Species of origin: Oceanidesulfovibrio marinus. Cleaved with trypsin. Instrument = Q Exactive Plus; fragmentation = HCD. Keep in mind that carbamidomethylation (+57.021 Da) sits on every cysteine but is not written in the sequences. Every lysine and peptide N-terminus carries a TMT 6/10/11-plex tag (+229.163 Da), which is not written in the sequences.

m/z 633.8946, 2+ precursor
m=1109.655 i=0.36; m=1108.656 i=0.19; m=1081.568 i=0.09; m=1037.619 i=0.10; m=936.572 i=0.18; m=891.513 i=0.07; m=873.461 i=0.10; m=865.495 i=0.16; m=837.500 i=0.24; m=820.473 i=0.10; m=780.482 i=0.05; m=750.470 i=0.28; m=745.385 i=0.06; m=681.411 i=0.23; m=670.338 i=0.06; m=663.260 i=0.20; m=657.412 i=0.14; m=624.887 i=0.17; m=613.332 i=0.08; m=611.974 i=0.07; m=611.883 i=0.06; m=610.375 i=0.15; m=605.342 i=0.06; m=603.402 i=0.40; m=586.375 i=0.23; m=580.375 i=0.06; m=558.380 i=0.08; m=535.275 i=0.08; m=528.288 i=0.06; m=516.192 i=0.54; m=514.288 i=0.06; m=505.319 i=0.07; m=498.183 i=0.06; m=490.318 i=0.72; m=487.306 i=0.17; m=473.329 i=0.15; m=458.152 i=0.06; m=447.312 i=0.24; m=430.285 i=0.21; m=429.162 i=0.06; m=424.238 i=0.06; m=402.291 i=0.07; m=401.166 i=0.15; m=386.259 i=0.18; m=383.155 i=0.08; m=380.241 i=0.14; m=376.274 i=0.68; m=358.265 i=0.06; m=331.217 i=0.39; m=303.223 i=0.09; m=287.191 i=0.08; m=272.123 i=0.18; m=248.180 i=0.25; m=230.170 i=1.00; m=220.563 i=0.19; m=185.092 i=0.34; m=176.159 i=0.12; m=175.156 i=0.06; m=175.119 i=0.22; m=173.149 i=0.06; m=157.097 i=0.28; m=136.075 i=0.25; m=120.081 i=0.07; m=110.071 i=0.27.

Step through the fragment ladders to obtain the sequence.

Neutral mass 1265.775 Da (precursor m/z 633.8946, 2+).

y ladder, read from the C-terminal end, beginning with water plus a proton (19.018):
y1 376.274: +357.256 = K(+229.16)
y2 447.312: +71.038 = A
y3 610.375: +163.063 = Y
y4 681.411: +71.036 = A
y5 780.482: +99.071 = V
y6 837.500: +57.018 = G
y7 936.572: +99.072 = V
From the last y ion to the intact peptide (MH+): 330.21 = T with the terminal +229.16

Stepping through the b ions from the N-terminus, beginning from a proton (1.007):
b1 331.217: +330.210 = T with the terminal +229.16
b2 430.285: +99.068 = V
b3 487.306: +57.021 = G
b4 586.375: +99.069 = V
b5 657.412: +71.037 = A
b6 820.473: +163.061 = Y
b7 891.513: +71.040 = A
Difference between MH+ less water and the last b ion: 357.26 = K(+229.16)

For the matched peptide, TVGVAYAK, the calculated mass is 1265.775 Da.

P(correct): 99%
Fragment ions: 376.274: y1; 447.312: y2; 610.375: y3; 681.411: y4; 780.482: y5; 837.500: y6; 936.572: y7; 331.217: b1; 430.285: b2; 487.306: b3; 586.375: b4; 657.412: b5; 820.473: b6; 891.513: b7; 358.265: y1-H2O; 303.223: a1; 402.291: a2; 558.380: a4; 624.887: precursor-H2O^2; 136.075: imm(Y); 230.170: intact tag